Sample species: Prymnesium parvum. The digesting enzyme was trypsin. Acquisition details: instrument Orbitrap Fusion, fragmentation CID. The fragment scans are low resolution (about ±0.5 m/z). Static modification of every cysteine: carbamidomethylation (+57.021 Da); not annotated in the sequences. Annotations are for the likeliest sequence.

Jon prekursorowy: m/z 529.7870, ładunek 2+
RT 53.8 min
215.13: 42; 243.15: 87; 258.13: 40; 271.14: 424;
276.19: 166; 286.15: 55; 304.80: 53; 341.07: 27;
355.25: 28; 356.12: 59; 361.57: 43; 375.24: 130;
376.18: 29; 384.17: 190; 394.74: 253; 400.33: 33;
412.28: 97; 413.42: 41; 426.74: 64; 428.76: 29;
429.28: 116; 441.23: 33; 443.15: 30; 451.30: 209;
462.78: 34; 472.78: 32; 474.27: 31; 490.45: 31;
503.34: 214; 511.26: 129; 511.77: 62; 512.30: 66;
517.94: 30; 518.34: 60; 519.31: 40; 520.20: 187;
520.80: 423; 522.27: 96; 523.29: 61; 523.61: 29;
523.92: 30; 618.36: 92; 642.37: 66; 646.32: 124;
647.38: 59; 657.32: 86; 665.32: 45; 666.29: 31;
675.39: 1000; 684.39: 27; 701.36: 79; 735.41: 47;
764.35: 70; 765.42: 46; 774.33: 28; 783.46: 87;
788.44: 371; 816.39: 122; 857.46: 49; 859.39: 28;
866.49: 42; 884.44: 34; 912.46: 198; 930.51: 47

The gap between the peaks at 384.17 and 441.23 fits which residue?
A residue mass of 57.02, that of glycine (G), matches the observed gap of 57.06.

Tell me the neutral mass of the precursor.
1057.559 Da. Working: subtract the proton mass 1.00728 from the m/z, then multiply by 2.

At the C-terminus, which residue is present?
K, lysine.

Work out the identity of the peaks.
ion	m/z
y2 +EK	276.19
y3 +V	375.24
y4 +K	503.34
y5 +D	618.36
y6 +G	675.39
y7 +L	788.44
y7^2+	394.74
y8^2+ +I	451.30
b2 +[Formyl]-EI	271.14
b3 +L	384.17
b4 +G	441.23
b6 +DK	684.39
b7 +V	783.46
b8 +E	912.46
y2-18	258.13
y6-18	657.32
a2	243.15
parent-18^2+	520.80
y3 M+1	376.18

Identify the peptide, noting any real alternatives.
[Formyl]-EILGDKVEK (probable)

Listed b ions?
b2, b3, b4, b6, b7 and b8.

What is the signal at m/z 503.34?
m/z 503.34 is y4: the last 4 residues (KVEK), charge 1+.